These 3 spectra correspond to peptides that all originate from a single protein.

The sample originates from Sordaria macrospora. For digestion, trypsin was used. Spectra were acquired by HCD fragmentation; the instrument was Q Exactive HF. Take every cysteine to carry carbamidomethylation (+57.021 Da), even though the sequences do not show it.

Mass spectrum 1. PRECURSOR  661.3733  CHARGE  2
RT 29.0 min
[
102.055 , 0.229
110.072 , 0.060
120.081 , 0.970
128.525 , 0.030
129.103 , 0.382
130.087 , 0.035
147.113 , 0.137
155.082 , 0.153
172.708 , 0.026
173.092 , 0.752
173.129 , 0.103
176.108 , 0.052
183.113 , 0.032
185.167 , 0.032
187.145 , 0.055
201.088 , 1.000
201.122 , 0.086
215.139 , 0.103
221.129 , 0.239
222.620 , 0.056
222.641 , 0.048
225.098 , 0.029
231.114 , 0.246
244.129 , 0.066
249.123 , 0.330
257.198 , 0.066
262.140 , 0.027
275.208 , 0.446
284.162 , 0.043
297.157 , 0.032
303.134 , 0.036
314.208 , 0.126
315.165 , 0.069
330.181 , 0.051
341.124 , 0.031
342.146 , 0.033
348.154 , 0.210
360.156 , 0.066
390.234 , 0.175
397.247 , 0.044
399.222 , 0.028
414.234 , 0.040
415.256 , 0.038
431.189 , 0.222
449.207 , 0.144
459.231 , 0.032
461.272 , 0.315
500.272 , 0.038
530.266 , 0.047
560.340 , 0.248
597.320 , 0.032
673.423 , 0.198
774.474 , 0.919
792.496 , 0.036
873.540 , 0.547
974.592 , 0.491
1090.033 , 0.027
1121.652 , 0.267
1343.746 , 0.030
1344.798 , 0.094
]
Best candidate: AEFTVTLVADKK - 99%
Peak labels: 102.055 (imm. E) | 120.081 (imm. F) | 129.103 (y1-H2O) | 130.087 (y1-NH3) | 147.113 (y1) | 173.092 (a2) | 173.129 (int. TV-CO) | 183.113 (int. TV-H2O) | 187.145 (int. TL-CO) | 201.088 (b2) | 201.122 (int. TV) | 215.139 (int. TL) | 221.129 (int. FT-CO) | 231.114 (int. FT-H2O) | 244.129 (int. DK) | 249.123 (int. FT) | 257.198 (y2-H2O) | 275.208 (y2) | 314.208 (int. VTL) | 315.165 (int. ADK) | 348.154 (b3) | 390.234 (y3) | 399.222 (int. LVAD) | 414.234 (int. VADK) | 415.256 (int. TVTL) | 431.189 (b4-H2O) | 449.207 (b4) | 461.272 (y4) | 530.266 (b5-H2O) | 560.340 (y5) | 673.423 (y6) | 774.474 (y7) | 873.540 (y8) | 974.592 (y9) | 1121.652 (y10)

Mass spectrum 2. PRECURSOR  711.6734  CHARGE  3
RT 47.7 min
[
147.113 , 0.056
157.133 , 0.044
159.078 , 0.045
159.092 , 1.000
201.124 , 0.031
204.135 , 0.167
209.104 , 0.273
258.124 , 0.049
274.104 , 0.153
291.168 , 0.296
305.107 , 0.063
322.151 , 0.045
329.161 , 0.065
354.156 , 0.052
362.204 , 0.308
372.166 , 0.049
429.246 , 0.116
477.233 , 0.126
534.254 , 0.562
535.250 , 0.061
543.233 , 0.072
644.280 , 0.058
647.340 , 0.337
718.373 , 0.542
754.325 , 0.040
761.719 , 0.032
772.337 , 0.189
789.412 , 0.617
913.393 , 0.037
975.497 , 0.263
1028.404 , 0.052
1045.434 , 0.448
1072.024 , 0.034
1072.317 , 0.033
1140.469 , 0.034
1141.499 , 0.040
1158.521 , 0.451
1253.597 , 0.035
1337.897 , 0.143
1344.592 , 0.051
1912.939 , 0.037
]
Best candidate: HAYGNTQTGDLWAALGDASGK - 99%
Peak labels: 147.113 (y1) | 159.078 (int. TG) | 159.092 (imm. W) | 204.135 (y2) | 209.104 (b2) | 258.124 (int. WA) | 274.104 (int. TGD) | 291.168 (y3) | 329.161 (int. WAA) | 354.156 (b3-H2O) | 362.204 (y4) | 372.166 (b3) | 477.233 (y5) | 534.254 (y6) | 543.233 (b5) | 644.280 (b6) | 647.340 (y7) | 718.373 (y8) | 754.325 (b7-H2O) | 772.337 (b7) | 789.412 (y9) | 913.393 (b9-NH3) | 975.497 (y10) | 1028.404 (b10-NH3) | 1045.434 (b10) | 1141.499 (b11-NH3) | 1158.521 (b11) | 1344.592 (b12)

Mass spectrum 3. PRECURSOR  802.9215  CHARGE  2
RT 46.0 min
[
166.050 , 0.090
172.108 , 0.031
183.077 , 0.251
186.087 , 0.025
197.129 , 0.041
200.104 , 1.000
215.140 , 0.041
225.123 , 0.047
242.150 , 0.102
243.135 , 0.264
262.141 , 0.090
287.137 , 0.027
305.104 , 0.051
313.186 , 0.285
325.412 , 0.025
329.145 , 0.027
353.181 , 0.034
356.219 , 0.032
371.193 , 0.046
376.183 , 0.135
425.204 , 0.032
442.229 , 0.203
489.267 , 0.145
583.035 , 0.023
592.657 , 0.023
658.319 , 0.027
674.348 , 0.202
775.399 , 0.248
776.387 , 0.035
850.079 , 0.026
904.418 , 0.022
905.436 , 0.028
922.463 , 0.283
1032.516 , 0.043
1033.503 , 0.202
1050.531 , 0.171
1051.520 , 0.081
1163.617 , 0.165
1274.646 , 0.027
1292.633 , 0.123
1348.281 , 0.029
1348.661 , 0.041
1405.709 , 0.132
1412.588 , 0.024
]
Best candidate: AQLEIQFTGQLNDK - 99%
Peak labels: 172.108 (a2) | 183.077 (b2-NH3) | 186.087 (int. GQ) | 200.104 (b2) | 215.140 (int. LE-CO) | 225.123 (int. LE-H2O) | 242.150 (int. QL) | 243.135 (int. LE) | 262.141 (y2) | 287.137 (int. TGQ) | 313.186 (b3) | 353.181 (int. QLE-H2O) | 356.219 (int. LEI) | 371.193 (int. QLE) | 376.183 (y3) | 425.204 (b4-NH3) | 442.229 (b4) | 489.267 (y4) | 674.348 (y6) | 775.399 (y7) | 905.436 (y8-NH3) | 922.463 (y8) | 1032.516 (y9-H2O) | 1033.503 (y9-NH3) | 1050.531 (y9) | 1163.617 (y10) | 1274.646 (y11-H2O) | 1292.633 (y11) | 1405.709 (y12)

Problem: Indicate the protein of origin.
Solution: Aminopeptidase (SMACR_00380, A0A8S8ZP02).

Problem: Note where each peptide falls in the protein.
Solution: AQLEIQFTGQLNDK (205-218), AEFTVTLVADKK (261-272), HAYGNTQTGDLWAALGDASGK (529-549).

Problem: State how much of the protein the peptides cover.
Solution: 47 of 972 residues; coverage 5%.